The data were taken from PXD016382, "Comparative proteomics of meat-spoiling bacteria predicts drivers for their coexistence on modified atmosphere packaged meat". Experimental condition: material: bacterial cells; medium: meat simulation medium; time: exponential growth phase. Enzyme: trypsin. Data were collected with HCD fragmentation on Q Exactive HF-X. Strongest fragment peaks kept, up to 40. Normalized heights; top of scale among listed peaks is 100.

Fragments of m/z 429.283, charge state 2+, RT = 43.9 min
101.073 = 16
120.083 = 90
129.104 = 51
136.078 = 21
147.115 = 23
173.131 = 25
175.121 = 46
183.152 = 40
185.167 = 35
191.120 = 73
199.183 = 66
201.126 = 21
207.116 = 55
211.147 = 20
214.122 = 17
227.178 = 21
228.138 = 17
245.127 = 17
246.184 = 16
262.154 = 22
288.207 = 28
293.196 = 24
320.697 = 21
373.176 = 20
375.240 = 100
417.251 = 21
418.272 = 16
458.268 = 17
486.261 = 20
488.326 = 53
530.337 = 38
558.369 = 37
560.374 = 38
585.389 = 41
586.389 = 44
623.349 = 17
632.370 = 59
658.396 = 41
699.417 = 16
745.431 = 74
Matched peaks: [(147.115, "y1"), (418.272, "y4"), (214.122, "b2"), (201.126, "y4-17^2")]
Assignment: VNLIIASK
Certainty: 65%
Also possible: none of these, 35%